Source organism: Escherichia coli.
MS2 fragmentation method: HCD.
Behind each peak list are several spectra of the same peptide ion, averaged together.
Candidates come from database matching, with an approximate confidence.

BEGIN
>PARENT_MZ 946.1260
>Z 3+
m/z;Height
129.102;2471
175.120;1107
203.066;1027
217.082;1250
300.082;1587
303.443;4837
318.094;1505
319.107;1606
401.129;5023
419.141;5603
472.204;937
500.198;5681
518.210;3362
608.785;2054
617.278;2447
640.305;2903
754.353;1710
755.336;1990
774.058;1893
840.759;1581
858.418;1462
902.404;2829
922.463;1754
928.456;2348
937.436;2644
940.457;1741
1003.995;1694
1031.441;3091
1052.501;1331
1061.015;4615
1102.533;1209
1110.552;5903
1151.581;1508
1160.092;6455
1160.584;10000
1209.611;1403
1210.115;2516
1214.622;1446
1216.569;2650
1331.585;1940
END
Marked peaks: 175.120 is y1 | 640.305 is y5 | 755.336 is y6 | 902.404 is y7 | 1031.441 is y8 | 1216.569 is y10 | 608.785 is y10(2+) | 1331.585 is y11 | 858.418 is y15(2+) | 922.463 is y16(2+) | 1003.995 is y17(2+) | 1061.015 is y18(2+) | 1110.552 is y19(2+) | 1160.092 is y20(2+) | 1209.611 is y21(2+) | 203.066 is b2 | 318.094 is b3 | 419.141 is b4 | 518.210 is b5 | 617.278 is b6 | 1052.501 is y18-17(2+) | 1151.581 is y20-17(2+) | 300.082 is b3-18 | 401.129 is b4-18 | 500.198 is b5-18 | 940.457 is precursor-17(3+) | 217.082 is int. DT | 1160.584 is y20(2+) iso1 | 1210.115 is y21(2+) iso1
Best match: DSDTVVVNYKGTLIDGKEFDNSYTR - near certain
Chemical formula: C123H190N32O45
Calculated mass: 2835.3563 Da